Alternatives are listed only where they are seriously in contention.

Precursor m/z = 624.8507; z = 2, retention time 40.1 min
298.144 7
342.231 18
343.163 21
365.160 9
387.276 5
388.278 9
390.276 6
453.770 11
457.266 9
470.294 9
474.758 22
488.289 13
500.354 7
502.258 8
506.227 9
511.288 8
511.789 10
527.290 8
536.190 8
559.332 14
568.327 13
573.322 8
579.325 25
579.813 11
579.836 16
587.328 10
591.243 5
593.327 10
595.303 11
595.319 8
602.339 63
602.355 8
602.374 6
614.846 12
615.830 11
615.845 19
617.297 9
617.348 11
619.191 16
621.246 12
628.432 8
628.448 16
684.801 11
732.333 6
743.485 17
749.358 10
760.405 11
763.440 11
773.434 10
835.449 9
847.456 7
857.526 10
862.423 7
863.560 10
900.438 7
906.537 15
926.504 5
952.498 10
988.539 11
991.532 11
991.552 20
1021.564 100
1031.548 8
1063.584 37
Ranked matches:
1) [Carbamidomethyl]-GIDYDKLIVR - 65%
2) anything else - 35%
Measured neutral mass: 1247.687 Da
Interpreted peaks: 343.163: b3, 387.276: y3, 453.770: y7^2+, 470.294: internal DKLI, 500.354: y4, 506.227: b4, 511.288: y8^2+, 511.789: y8^2+ isotope, 615.845: precursor-18^2+, 621.246: b5, 628.448: y5, 732.333: b6-17, 743.485: y6, 749.358: b6, 862.423: b7, 906.537: y7, 1021.564: y8

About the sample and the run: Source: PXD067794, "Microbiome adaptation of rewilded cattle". organism=Bos taurus. Sample conditions: material: feces; setting: rewilded free-ranging herd, forest and coastal foraging; extract: microbial cell protein, in-gel tryptic digest. Digest: trypsin. The instrument was timsTOF Pro.